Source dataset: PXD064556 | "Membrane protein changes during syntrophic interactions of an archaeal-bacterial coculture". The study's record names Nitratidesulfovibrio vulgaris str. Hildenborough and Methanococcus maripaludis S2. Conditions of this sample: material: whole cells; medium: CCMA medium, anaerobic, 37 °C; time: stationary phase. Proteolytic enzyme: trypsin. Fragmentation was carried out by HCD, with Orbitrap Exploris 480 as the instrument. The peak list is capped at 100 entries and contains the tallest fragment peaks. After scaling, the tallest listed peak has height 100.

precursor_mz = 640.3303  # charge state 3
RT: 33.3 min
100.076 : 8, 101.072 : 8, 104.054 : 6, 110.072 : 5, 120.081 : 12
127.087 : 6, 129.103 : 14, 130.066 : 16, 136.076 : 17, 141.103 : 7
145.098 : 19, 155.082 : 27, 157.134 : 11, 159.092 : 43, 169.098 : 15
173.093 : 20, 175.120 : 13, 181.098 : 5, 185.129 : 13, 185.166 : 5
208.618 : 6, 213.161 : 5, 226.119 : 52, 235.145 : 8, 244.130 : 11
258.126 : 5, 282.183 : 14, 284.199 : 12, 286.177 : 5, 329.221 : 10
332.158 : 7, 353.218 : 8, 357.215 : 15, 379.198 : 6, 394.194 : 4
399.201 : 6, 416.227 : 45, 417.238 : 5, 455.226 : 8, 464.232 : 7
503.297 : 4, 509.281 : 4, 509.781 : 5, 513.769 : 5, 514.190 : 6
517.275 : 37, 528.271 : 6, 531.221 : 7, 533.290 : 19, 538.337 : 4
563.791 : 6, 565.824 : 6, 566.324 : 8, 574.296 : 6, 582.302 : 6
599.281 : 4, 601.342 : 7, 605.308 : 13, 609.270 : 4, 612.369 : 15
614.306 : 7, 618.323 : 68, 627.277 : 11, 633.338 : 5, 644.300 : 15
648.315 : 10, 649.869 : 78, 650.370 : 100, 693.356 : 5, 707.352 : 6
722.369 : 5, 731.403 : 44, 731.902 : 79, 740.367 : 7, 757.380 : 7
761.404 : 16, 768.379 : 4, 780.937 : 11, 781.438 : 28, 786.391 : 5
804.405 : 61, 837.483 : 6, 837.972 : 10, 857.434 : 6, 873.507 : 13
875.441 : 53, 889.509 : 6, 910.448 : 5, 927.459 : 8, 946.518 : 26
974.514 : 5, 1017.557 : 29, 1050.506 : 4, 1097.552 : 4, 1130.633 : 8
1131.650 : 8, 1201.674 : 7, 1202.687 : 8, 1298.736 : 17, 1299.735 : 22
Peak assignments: 175.120 is y(1); 416.227 is y(4); 208.618 is y(4)(2+); 517.275 is y(5); 618.323 is y(6); 804.405 is y(7); 875.441 is y(8); 974.514 is y(9); 531.221 is b(5); 644.300 is b(6); 757.380 is b(7); 399.201 is y(4)-17; 786.391 is y(7)-18; 394.194 is y(7)-17(2+); 857.434 is y(8)-18; 514.190 is b(5)-17; 627.277 is b(6)-17; 740.367 is b(7)-17; 927.459 is b(9)-18; 1097.552 is b(11)-18; 101.072 is immonium Q; 159.092 is immonium W
Peptide call: SSQNNLLSTVAWTTPSGR (very high)
Modifications: none
Molecular formula: C81H131N25O29
Theoretical neutral mass: 1917.9545 Da
Precursor mass error: +7.6 ppm
Cleavages seen: 10 of 17
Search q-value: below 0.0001
Source protein: Glycerol kinase (glpK, Q726H4)
Likely also present: ATALVYPALAGKLDGMAVR [z=3] - 173.093 is b(2); 244.130 is b(3); 357.215 is b(4); 533.290 is y(5); 648.315 is y(6); 761.404 is y(7); 946.518 is y(9); 1017.557 is y(10); 1130.633 is y(11); 1201.674 is y(12); 1298.736 is y(13)